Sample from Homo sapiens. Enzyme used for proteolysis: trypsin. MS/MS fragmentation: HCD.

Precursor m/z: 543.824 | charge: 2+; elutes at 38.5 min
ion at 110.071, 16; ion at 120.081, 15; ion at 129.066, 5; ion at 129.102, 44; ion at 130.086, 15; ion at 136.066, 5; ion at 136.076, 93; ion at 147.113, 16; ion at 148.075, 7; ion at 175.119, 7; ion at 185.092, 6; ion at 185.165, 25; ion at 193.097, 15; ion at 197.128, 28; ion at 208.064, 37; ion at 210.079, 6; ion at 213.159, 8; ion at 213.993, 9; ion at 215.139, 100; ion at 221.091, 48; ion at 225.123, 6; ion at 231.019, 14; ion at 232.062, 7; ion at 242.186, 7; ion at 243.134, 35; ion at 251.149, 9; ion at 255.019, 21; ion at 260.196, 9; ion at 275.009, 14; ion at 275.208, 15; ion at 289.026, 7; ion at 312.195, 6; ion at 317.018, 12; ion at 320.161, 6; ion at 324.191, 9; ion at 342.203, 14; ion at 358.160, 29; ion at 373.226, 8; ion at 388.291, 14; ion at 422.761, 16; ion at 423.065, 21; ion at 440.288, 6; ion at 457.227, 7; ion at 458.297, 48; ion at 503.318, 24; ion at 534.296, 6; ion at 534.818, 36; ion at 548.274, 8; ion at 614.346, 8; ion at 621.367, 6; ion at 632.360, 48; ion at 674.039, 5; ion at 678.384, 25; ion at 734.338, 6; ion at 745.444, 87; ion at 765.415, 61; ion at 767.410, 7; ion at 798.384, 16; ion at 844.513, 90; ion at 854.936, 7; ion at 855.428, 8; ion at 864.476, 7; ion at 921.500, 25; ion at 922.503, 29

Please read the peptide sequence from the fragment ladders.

For the precursor at m/z 543.824 in charge state 2+, the neutral mass is 1085.633 Da.

y series | from C-terminus | start H2O + H+ (19.018):
y1 147.113: +128.095 = K
y2 275.208: +128.095 = K
y3 388.291: +113.083 = L/I
y4 503.318: +115.027 = D
y5 632.360: +129.042 = E
y6 745.444: +113.084 = L/I
y7 844.513: +99.069 = V
From the end of the y ladder to the whole peptide (MH+): 242.13 = a mass that would fit E + L/I, or K + N

The b ions, taken from the N-terminus, build up from a proton (1.007):
b2 243.134: +242.127 = a mass that would fit E + L/I, or K + N
b3 342.203: +99.069 = V

Reading, N- to C-terminus: {242.127}VLEDLKK (unresolved stretches are given as masses). Any L could be I.

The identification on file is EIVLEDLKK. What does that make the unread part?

242.127 Da is EI, whose residues add up to 242.127.
Its calculated mass is 1085.633 Da, and the precursor gives 1085.633.

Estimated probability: 0.99
Peak annotations:
129.102 → y1-H2O
130.086 → y1-NH3
147.113 → y1
215.139 → a2
225.123 → b2-H2O
243.134 → b2
275.208 → y2
324.191 → b3-H2O
342.203 → b3
358.160 → internal LED
373.226 → y6^2
388.291 → y3
422.761 → y7^2
457.227 → internal VLED
503.318 → y4
534.818 → precursor-H2O^2
614.346 → y5-H2O
632.360 → y5
745.444 → y6
844.513 → y7